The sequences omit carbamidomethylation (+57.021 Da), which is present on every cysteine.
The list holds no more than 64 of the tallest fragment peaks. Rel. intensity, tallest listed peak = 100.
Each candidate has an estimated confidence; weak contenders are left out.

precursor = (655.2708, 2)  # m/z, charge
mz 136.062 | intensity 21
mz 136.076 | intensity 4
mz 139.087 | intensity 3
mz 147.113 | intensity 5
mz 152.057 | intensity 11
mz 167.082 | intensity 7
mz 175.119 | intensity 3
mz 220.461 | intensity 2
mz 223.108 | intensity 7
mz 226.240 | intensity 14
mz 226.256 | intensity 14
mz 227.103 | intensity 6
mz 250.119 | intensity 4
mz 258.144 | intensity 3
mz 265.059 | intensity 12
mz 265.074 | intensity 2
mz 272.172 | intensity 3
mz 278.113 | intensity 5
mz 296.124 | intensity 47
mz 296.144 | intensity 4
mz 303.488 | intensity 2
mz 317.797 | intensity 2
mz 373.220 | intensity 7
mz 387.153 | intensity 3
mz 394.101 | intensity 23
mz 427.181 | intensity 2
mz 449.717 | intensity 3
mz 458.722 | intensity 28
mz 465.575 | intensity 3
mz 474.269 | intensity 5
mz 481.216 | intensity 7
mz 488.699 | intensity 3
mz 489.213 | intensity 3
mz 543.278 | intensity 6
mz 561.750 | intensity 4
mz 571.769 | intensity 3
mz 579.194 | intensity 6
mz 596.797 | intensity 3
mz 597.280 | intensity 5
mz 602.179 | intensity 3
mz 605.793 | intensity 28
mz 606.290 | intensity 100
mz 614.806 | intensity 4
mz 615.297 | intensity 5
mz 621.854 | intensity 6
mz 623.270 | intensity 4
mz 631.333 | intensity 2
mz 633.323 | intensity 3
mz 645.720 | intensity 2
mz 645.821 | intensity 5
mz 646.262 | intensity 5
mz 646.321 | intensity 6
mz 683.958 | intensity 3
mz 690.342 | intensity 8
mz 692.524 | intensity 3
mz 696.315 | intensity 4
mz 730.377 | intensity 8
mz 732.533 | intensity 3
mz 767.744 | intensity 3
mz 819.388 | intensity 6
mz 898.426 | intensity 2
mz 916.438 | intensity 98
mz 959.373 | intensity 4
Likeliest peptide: S(+79.97)PEPESETPTR
Certainty: near certain
Modified residues: phosphorylation on S1
Monoisotopic mass: 1308.5235 Da
Intensity explained: 43%
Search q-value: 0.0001
Observed mass: 1308.527 Da
Order not shown by the fragments: S6-E7, P9-T10
Ion assignments:
mz 136.062 | intensity 21 | annotation unknown
mz 136.076 | intensity 4 | annotation unknown
mz 139.087 | intensity 3 | annotation unknown
mz 147.113 | intensity 5 | annotation unknown
mz 152.057 | intensity 11 | annotation unknown
mz 167.082 | intensity 7 | annotation b2-H3PO4+
mz 175.119 | intensity 3 | annotation y1+
mz 220.461 | intensity 2 | annotation unknown
mz 223.108 | intensity 7 | annotation unknown
mz 226.240 | intensity 14 | annotation unknown
mz 226.256 | intensity 14 | annotation unknown
mz 227.103 | intensity 6 | annotation int. PE
mz 250.119 | intensity 4 | annotation unknown
mz 258.144 | intensity 3 | annotation unknown
mz 265.059 | intensity 12 | annotation b2+
mz 265.074 | intensity 2 | annotation unknown
mz 272.172 | intensity 3 | annotation unknown
mz 278.113 | intensity 5 | annotation unknown
mz 296.124 | intensity 47 | annotation b3-H3PO4+
mz 296.144 | intensity 4 | annotation unknown
mz 303.488 | intensity 2 | annotation unknown
mz 317.797 | intensity 2 | annotation unknown
mz 373.220 | intensity 7 | annotation y3+
mz 387.153 | intensity 3 | annotation unknown
mz 394.101 | intensity 23 | annotation b3+
mz 427.181 | intensity 2 | annotation unknown
mz 449.717 | intensity 3 | annotation y8-H2O++
mz 458.722 | intensity 28 | annotation y8++
mz 465.575 | intensity 3 | annotation unknown
mz 474.269 | intensity 5 | annotation y4+
mz 481.216 | intensity 7 | annotation unknown
mz 488.699 | intensity 3 | annotation unknown
mz 489.213 | intensity 3 | annotation unknown
mz 543.278 | intensity 6 | annotation unknown
mz 561.750 | intensity 4 | annotation unknown
mz 571.769 | intensity 3 | annotation y10++
mz 579.194 | intensity 6 | annotation unknown
mz 596.797 | intensity 3 | annotation unknown
mz 597.280 | intensity 5 | annotation unknown
mz 602.179 | intensity 3 | annotation unknown
mz 605.793 | intensity 28 | annotation unknown
mz 606.290 | intensity 100 | annotation unknown
mz 614.806 | intensity 4 | annotation unknown
mz 615.297 | intensity 5 | annotation unknown
mz 621.854 | intensity 6 | annotation unknown
mz 623.270 | intensity 4 | annotation unknown
mz 631.333 | intensity 2 | annotation unknown
mz 633.323 | intensity 3 | annotation unknown
mz 645.720 | intensity 2 | annotation unknown
mz 645.821 | intensity 5 | annotation unknown
mz 646.262 | intensity 5 | annotation parent-H2O++
mz 646.321 | intensity 6 | annotation unknown
mz 683.958 | intensity 3 | annotation unknown
mz 690.342 | intensity 8 | annotation y6+
mz 692.524 | intensity 3 | annotation unknown
mz 696.315 | intensity 4 | annotation unknown
mz 730.377 | intensity 8 | annotation unknown
mz 732.533 | intensity 3 | annotation unknown
mz 767.744 | intensity 3 | annotation unknown
mz 819.388 | intensity 6 | annotation y7+
mz 898.426 | intensity 2 | annotation y8-H2O+
mz 916.438 | intensity 98 | annotation y8+
mz 959.373 | intensity 4 | annotation unknown

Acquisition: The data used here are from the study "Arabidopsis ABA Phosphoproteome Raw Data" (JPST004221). Organism of origin: Arabidopsis thaliana. Sample details: strain: Col-0; genotype: wild type; material: shoot; treatment: abscisic acid (ABA); dose: 50 µM; time: 90 min; extract: phosphopeptide enrichment (HAMMOC). Enzymatic digestion was performed using trypsin. Tandem mass spectra were obtained on Q Exactive by means of HCD fragmentation.